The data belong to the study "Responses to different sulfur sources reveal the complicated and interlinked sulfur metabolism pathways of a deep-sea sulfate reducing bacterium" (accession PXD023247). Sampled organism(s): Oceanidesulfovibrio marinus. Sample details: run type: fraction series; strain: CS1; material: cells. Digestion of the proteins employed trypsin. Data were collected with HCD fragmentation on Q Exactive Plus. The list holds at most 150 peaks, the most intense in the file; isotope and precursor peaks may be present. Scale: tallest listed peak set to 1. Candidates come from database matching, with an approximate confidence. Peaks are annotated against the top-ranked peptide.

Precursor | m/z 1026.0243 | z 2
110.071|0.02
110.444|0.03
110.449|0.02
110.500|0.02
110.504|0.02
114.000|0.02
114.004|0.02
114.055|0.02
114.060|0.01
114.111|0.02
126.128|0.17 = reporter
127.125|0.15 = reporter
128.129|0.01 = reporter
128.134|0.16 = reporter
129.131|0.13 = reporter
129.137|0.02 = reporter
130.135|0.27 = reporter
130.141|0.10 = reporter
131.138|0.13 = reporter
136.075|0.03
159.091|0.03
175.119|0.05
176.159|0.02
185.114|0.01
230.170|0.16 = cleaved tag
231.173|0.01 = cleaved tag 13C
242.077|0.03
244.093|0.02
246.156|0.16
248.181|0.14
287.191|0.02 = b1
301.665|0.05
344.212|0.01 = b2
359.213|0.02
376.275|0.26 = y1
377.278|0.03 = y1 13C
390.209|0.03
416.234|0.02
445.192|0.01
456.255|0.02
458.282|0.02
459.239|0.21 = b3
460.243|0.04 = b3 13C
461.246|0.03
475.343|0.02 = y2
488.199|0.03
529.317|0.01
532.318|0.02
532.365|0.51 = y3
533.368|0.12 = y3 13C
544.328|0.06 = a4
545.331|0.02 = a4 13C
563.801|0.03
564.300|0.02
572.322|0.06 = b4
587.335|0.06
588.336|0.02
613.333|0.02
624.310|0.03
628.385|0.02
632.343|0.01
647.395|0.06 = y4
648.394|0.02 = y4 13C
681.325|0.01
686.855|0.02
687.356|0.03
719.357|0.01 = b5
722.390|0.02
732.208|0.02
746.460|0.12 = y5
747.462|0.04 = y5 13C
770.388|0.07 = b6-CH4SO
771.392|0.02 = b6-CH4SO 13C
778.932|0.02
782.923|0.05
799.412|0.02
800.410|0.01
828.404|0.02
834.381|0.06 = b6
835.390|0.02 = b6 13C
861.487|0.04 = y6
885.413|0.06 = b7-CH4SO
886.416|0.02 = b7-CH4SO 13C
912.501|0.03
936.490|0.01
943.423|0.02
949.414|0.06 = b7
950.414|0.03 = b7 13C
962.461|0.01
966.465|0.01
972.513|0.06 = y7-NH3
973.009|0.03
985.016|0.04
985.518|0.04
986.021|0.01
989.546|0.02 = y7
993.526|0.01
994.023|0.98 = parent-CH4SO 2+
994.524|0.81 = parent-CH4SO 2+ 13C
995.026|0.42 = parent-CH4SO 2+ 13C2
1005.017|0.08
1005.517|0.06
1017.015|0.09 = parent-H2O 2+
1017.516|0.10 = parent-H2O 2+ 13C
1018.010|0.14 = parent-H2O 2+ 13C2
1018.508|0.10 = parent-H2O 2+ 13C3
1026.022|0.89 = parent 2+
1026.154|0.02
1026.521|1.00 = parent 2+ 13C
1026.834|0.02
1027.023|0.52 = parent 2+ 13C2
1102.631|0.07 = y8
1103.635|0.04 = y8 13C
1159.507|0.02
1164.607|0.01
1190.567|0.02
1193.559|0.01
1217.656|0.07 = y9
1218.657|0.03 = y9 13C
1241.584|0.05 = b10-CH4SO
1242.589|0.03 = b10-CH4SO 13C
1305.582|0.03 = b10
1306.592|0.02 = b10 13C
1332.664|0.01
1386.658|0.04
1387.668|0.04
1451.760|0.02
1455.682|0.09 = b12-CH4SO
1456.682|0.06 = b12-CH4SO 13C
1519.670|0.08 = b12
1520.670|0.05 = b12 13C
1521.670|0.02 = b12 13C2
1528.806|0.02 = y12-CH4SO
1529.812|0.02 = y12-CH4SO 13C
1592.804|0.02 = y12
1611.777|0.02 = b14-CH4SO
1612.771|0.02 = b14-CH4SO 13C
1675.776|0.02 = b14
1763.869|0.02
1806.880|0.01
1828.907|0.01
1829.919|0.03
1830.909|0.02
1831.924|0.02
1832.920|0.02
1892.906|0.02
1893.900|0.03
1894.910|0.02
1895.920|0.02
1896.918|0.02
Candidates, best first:
- [TMT6plex]-GGDIM[Oxidation]DDLQDVN[Deamidated]GVK[TMT6plex] (confidence 99%)
PTMs: a TMT 6/10/11-plex tag on the N-terminus, oxidation on M5, deamidation on N12 and a TMT 6/10/11-plex tag on K15 | Molecular formula: C80[13C]8H145N19[15N]2O32S | Calculated monoisotopic mass: 2050.0294 Da | Error: +2.2 ppm | Intensity explained: 81% | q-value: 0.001 | From protein: Alanine--tRNA ligase (alaS, A0ABX6NMT4) | Residues: 770-784 | Neutral mass: 2050.034 Da | Order not fixed by the main ion series: none